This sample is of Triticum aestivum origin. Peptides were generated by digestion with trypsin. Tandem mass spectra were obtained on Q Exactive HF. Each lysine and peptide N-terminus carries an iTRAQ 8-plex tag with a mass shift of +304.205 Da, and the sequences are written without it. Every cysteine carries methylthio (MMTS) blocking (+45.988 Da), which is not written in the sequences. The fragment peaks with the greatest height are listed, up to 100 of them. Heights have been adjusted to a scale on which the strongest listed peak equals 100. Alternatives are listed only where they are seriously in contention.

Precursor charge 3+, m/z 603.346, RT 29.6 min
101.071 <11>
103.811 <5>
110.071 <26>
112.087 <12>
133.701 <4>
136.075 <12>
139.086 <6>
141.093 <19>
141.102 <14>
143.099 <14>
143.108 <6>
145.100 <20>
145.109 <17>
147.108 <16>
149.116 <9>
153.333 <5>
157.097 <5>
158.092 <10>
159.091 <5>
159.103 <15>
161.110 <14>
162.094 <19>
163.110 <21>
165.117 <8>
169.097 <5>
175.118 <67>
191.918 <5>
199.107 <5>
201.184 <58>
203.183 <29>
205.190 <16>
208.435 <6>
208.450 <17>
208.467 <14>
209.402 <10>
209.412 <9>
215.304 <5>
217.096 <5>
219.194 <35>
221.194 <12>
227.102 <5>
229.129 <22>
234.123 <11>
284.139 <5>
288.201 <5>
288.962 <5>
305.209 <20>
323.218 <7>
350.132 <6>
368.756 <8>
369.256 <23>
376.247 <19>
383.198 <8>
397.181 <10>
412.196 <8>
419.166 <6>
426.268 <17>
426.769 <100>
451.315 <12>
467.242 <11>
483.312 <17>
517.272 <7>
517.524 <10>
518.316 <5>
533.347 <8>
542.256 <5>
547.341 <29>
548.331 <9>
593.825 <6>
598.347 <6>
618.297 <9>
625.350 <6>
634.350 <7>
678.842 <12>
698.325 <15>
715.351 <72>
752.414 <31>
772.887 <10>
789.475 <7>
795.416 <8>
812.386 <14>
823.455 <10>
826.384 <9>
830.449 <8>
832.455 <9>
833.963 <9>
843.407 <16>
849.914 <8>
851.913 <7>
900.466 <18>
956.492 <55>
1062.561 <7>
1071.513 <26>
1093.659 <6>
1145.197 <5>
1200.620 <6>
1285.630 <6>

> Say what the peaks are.
immonium Q 101.07 | immonium R-NH3 112.09 | y1-NH3 158.09 | immonium W 159.09 | y1 175.12 | tag ion 305.21 | b1²⁺ 369.26 | internal-QPW 412.20 | b2²⁺ 426.77 | b3²⁺ 483.31 | b4²⁺ 547.34 | y4 618.30 | y5-NH3 698.33 | y5 715.35 | y6-NH3 826.38 | y6 843.41 | y7 956.49 | y8 1071.51

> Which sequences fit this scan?
1. KDIQPWQER | 0.99

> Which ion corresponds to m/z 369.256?
The peak at m/z 369.256 is assigned to b1²⁺, which represents the first residue (K), charge 2+.